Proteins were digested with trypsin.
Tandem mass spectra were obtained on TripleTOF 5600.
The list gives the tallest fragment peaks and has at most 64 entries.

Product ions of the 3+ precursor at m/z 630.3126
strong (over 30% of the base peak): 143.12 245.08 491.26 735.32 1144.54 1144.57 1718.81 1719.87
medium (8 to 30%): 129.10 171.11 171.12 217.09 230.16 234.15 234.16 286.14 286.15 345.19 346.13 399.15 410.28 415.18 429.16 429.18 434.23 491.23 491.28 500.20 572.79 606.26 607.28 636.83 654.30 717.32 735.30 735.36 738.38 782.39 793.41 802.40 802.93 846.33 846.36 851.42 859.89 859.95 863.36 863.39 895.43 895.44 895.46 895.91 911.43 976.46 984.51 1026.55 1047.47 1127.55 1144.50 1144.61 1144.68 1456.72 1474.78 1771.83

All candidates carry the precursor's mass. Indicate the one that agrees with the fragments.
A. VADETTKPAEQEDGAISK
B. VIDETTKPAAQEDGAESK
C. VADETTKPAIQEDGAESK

C: VADETTKPAIQEDGAESK.

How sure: near certain, 99%
Fragment matches:
129.10	y1-H2O
143.12	a2
171.11	b2
217.09	int(ES)
234.15	y2
245.08	int(DE)
286.14	b3
345.19	y3-H2O
346.13	int(DET)
410.28	int(KPAI)
415.18	b4
434.23	y4
491.26	y5
572.79	y11 2+
606.26	y6
636.83	y12 2+
654.30	int(PAIQED)
717.32	y7-H2O
735.32	y7
793.41	y15-H2O 2+
802.40	y15 2+
846.36	y8-NH3
851.42	y16-NH3 2+
859.89	y16 2+
863.36	y8
863.39	b17-NH3 2+
895.43	y17 2+
895.46	b9-H2O
895.91	y17 2+ 13C
976.46	y9
1026.55	b10
1047.47	y10
1127.55	y11-NH3
1144.54	y11
1456.72	y14-H2O
1474.78	y14
1718.81	y16
1771.83	y17-H2O